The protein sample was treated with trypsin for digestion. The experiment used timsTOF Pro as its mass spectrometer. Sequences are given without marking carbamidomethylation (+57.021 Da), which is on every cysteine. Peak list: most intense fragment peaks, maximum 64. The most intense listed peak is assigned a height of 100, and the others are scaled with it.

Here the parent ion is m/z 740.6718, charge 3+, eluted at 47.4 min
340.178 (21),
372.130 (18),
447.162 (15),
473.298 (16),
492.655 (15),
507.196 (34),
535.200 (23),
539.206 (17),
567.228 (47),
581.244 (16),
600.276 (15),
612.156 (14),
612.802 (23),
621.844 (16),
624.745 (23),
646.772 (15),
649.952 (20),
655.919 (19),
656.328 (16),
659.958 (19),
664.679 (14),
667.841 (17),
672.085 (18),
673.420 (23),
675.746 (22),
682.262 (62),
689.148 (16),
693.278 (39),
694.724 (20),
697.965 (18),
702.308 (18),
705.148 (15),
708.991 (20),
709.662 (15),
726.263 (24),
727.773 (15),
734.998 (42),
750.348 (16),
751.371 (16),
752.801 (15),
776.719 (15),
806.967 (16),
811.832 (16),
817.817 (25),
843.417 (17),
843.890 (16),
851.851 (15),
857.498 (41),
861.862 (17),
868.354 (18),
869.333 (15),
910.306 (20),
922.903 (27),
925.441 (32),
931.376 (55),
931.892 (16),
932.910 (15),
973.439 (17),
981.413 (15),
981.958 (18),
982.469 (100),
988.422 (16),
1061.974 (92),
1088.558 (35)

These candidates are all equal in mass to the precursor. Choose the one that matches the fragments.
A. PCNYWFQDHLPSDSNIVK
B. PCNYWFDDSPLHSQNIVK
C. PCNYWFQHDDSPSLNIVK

C.

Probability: 99%
Fragment annotation: 372.130 is b3, 473.298 is y4, 507.196 is a4, 535.200 is b4, 567.228 is b8++, 612.802 is y11++, 624.745 is b9++, 667.841 is y12-H2O++, 673.420 is y6, 682.262 is b10++, 734.998 is precursor-NH3+++, 817.817 is b13++, 843.417 is y14++, 857.498 is y8, 868.354 is b6, 931.376 is b15++, 973.439 is y16-NH3++, 981.958 is y16++, 1061.974 is y17++